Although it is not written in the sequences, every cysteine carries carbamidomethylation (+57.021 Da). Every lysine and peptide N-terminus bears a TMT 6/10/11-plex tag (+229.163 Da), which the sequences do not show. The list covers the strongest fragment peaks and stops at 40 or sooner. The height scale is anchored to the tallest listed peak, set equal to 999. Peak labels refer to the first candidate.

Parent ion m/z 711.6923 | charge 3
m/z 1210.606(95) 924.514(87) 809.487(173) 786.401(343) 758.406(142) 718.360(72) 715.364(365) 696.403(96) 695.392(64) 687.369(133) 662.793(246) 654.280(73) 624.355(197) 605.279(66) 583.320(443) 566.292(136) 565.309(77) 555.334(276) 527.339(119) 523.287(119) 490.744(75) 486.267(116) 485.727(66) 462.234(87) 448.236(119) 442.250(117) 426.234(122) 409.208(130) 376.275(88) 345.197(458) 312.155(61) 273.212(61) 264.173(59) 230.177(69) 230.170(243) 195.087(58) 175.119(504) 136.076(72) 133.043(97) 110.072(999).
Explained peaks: 175.12 = y1 +R, 486.27 = y4 +PVD, 583.32 = y5 +P, 696.40 = y6 +L, 809.49 = y7 +L, 924.51 = y8 +D, 1210.61 = y11 +GND, 345.20 = b1 +D, 442.25 = b2 +P, 555.33 = b3 +I, 715.36 = b4 +C, 786.40 = b5 +A, 462.23 = b6++ +H, 490.74 = b7++ +G, 605.28 = b9++ +ND, 662.79 = b10++ +D, 565.31 = y5-H2O, 566.29 = y5-NH3, 654.28 = b10-NH3++, 527.34 = a3, 687.37 = a4, 758.41 = a5, 195.09 = internal HG, 312.16 = internal PVD, 409.21 = internal PPVD, 110.07 = immonium H, 133.04 = immonium C(cam), 230.17 = tag ion
Best match: DPICAHGNDDLLPPVDR - firm
Modified residues: only the fixed ones
Chemical formula: C88[13C]4H146N25[15N]O30S
Theoretical neutral mass: 2132.0523 Da
Bond coverage: 13 of 16
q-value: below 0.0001
Source protein: Cordon-bleu protein-like 1 (COBLL1, Q53SF7)
Location: 675-691

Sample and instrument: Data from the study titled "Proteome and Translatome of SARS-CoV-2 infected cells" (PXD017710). This one is from Homo sapiens. Sample conditions: run type: fraction series; material: cells; fraction: 2. The digesting enzyme was trypsin. Fragment spectra were generated by HCD and measured on Q Exactive HF.